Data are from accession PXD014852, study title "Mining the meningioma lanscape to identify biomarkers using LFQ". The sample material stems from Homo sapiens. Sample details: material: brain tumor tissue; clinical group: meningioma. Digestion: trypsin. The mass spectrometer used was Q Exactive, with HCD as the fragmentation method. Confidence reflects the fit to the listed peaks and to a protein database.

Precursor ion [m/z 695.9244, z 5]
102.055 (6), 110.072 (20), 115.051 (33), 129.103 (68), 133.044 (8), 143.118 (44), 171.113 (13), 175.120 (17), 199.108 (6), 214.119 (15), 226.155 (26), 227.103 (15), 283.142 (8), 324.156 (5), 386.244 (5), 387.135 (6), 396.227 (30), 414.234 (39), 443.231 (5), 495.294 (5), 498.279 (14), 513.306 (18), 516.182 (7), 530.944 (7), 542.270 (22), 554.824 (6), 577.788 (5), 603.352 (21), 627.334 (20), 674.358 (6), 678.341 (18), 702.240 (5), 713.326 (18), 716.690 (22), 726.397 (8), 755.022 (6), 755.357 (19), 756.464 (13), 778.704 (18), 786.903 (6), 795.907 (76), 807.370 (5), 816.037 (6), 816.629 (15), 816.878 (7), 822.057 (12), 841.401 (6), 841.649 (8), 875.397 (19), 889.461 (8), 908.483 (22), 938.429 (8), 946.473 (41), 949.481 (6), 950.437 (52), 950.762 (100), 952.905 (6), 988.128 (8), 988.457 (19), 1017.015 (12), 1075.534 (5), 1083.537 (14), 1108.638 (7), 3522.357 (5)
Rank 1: (carb)-AVGDKLPEC(cam)EADDGC(cam)PKPPEIAHGYVEHSVR
Match confidence: tentative
Alternatives: AVGDK(carb)LPEC(cam)EADDGC(cam)PKPPEIAHGYVEHSVR [doubtful]
Precursor neutral mass: 3474.586 Da
Interpreted peaks (top candidate):
102.055 6 immonium E
110.072 20 immonium H
115.051 33 b1
129.103 68 unassigned
133.044 8 immonium C(cam)
143.118 44 unassigned
171.113 13 unassigned
175.120 17 y1
199.108 6 int(PE-CO)
214.119 15 b2
226.155 26 int(PK)
227.103 15 int(PE)
283.142 8 unassigned
324.156 5 int(PPE)
386.244 5 unassigned
387.135 6 int(PEC(cam))
396.227 30 unassigned
414.234 39 int(GDKL)
443.231 5 unassigned
495.294 5 unassigned
498.279 14 y4
513.306 18 unassigned
516.182 7 int(PEC(cam)E)
530.944 7 y14^3+
542.270 22 y9^2+
554.824 6 unassigned
577.788 5 y10^2+
603.352 21 unassigned
627.334 20 b6
674.358 6 unassigned
678.341 18 y18^3+
702.240 5 int(PEC(cam)EAD)
713.326 18 unassigned
716.690 22 y19^3+
726.397 8 y6
755.022 6 y20^3+
755.357 19 unassigned
756.464 13 unassigned
778.704 18 y21^3+
786.903 6 y14-H2O^2+
795.907 76 y14^2+
807.370 5 unassigned
816.037 6 unassigned
816.629 15 unassigned
816.878 7 unassigned
822.057 12 unassigned
841.401 6 unassigned
841.649 8 unassigned
875.397 19 unassigned
889.461 8 y7
908.483 22 y16^2+
938.429 8 unassigned
946.473 41 y8
949.481 6 unassigned
950.437 52 b26^3+
950.762 100 unassigned
952.905 6 unassigned
988.128 8 y26^3+
988.457 19 y26^3+ isotope
1017.015 12 y18^2+
1075.534 5 unassigned
1083.537 14 y9
1108.638 7 unassigned
3522.357 5 unassigned